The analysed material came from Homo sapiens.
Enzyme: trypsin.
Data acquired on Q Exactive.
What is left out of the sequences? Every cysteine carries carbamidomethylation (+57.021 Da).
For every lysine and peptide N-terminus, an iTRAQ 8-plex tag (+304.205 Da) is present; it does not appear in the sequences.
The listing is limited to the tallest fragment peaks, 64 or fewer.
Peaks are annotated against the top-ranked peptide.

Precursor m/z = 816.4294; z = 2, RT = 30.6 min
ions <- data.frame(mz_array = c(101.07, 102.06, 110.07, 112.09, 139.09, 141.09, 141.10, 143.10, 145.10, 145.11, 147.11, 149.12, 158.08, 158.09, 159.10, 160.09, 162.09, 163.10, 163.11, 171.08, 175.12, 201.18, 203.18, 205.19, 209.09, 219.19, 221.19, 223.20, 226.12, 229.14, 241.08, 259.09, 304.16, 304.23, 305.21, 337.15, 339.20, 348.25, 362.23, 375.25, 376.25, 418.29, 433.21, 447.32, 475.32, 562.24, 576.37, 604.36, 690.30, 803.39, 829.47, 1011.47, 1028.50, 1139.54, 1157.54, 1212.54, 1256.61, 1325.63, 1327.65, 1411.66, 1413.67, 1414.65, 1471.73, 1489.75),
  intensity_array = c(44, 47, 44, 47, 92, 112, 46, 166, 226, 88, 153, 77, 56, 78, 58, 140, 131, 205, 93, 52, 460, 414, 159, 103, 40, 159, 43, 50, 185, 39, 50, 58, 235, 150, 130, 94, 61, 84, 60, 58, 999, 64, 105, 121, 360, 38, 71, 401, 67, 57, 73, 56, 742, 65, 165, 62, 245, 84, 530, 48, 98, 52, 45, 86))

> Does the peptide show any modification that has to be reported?
None.

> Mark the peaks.
175.12 y1, 304.16 y2, 433.21 y3, 562.24 y4, 690.30 y5, 803.39 y6, 1028.50 y8, 1157.54 y9, 1256.61 y10, 376.25 b1, 475.32 b2, 604.36 b3, 829.47 b5, 158.09 y1-NH3, 1011.47 y8-NH3, 1139.54 y9-H2O, 348.25 a1, 447.32 a2, 576.37 a3, 226.12 internal-PQ, 241.08 internal-EE-H2O, 259.09 internal-EE, 339.20 internal-PQL, 101.07 Q immonium, 102.06 E immonium, 112.09 R-NH3 immonium, 305.21 intact tag

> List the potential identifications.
{"AVEPQLQEEER": 0.99}

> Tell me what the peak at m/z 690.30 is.
You are looking at y5 at m/z 690.30, which corresponds to the last 5 residues (QEEER), charge 1+.